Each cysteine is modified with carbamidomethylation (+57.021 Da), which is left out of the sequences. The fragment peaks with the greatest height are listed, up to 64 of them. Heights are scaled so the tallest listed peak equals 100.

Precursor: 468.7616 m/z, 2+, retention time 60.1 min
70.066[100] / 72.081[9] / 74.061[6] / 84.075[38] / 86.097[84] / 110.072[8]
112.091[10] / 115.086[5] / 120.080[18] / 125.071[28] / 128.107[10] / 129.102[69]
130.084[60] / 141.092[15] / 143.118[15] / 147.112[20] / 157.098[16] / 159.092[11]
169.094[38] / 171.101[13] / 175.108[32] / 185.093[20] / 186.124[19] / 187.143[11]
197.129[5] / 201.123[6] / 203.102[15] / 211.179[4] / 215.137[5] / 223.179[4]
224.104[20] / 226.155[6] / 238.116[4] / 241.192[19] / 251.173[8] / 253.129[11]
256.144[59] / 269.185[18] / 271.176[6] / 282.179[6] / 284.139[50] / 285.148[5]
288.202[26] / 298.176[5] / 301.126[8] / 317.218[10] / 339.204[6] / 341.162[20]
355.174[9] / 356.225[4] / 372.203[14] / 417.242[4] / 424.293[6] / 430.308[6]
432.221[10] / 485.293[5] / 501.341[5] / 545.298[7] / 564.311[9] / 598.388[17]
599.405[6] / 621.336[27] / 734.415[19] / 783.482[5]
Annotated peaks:
mz,ion
74.06,a1
86.10,immonium L/I
120.08,immonium F
175.11,a2
185.09,b2-H2O
203.10,b2
271.18,y2-NH3
288.20,y2
298.18,b3-H2O
417.24,y3
564.31,y4
621.34,y5
734.42,y6
Top candidate: TTLGFEIR
ID confidence: high, 99%
Alternative assignments: nothing close
Mods: none
Calculated mass: 935.5076 Da
Precursor mass error: +1.1 ppm
Protein match: Sugar ABC transporter, permease protein (SP_0847, A0A0H2UPL3)
Position in protein: 214-221
Taxon: Streptococcus pneumoniae

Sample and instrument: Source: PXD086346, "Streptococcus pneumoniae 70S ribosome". The biological material was derived from Streptococcus pneumoniae TIGR4. The study checks for ribosomal protein bL27 and its N-terminal processing in purified 70S ribosomes of Streptococcus pneumoniae. Ribosomes from wild-type TIGR4 are compared with those from a TIGR4 mutant lacking the Prp protease, one run each. Recorded for this sample: strain: TIGR4; material: purified 70S ribosome; genotype: wild type; extract: in-gel trypsin digest, three gel slices. Proteolytic enzyme: trypsin. Instrument of acquisition: Q Exactive HF.